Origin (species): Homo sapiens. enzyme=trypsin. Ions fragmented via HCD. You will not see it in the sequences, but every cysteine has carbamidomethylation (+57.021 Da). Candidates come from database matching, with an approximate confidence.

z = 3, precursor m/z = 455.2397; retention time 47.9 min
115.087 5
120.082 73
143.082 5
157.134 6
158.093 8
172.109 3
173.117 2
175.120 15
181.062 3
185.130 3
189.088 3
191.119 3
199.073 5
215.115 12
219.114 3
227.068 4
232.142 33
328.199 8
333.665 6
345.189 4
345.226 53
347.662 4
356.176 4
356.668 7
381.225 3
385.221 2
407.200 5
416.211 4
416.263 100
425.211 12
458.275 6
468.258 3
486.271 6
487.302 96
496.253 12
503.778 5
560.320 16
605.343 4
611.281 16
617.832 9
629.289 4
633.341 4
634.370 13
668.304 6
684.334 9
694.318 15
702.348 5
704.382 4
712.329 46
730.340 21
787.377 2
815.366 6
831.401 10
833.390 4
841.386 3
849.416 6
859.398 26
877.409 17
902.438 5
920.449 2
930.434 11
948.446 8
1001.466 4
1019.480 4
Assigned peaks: y1 (175.120) | y2 (232.142) | y3 (345.226) | y3++ (173.117) | y4 (416.263) | y5 (487.302) | y6 (634.370) | y9++ (503.778) | y10++ (560.320) | y11++ (617.832) | b5 (629.289) | b6 (730.340) | b7 (877.409) | b8 (948.446) | b9 (1019.480) | y1-NH3 (158.093) | y2-NH3 (215.115) | y3-NH3 (328.199) | b2-H2O (227.068) | b4-H2O (496.253) | b5-H2O (611.281) | b6-H2O (712.329) | b6-H2O++ (356.668) | b7-H2O (859.398) | b8-H2O (930.434) | b9-H2O (1001.466) | a6 (702.348) | a7 (849.416) | a8 (920.449) | internal AA-CO (115.087) | internal AA (143.082) | internal AL-CO (157.134) | internal AL (185.130) | internal FA-CO (191.119) | internal FA (219.114) | internal DLR (385.221) | internal LRDT (486.271) | Imm-F (120.082)
Sequences that fit: {"EDLRDTFAALGR": 0.99}
Mods: none
Molecular formula: C58H94N18O20
Matched intensity: 83%
Bonds covered: 10 of 11
Protein: Myosin regulatory light chain 10 (MYL10, Q9BUA6)
Protein positions: 107-118
Neutral mass: 1362.697 Da
Stretches of unproven order: R4-D5